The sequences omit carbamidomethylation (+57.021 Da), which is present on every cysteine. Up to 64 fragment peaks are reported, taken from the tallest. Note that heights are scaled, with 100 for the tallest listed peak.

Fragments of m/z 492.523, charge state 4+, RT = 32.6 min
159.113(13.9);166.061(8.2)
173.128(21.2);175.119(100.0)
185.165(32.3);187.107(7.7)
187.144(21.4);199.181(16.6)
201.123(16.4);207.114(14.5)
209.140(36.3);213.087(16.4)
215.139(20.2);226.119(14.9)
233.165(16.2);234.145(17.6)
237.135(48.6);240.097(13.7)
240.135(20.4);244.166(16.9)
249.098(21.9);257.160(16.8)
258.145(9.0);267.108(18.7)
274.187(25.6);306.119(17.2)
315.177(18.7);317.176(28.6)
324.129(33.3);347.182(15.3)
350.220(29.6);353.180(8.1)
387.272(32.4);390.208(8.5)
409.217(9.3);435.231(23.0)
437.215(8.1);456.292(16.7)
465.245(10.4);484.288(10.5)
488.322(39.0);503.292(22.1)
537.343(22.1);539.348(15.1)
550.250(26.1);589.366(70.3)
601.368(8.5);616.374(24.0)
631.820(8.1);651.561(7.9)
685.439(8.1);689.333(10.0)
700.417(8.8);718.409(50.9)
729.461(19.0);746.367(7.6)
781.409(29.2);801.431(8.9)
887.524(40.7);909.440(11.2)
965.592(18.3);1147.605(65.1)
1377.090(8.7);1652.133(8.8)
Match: LVHVQKWDDKETTLVR
Estimated confidence: 99%
PTMs: none; Formula: C88H143N25O26; Explained intensity: 29%; Cleavages seen: 8 of 15; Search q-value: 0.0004; Precursor neutral mass: 1966.063 Da
Assigned peaks:
175.119  y1
185.165  a2
257.160  y2-NH3
274.187  y2
350.220  b3
387.272  y3
488.322  y4
589.366  y5
631.820  y10 2+
718.409  y6

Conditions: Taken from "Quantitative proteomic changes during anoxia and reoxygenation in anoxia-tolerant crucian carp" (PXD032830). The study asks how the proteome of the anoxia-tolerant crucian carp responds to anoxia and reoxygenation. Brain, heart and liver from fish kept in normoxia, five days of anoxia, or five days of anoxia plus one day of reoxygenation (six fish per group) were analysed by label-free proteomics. The sample: organism: Carassius carassius. Protease: trypsin. Data were collected on Q Exactive.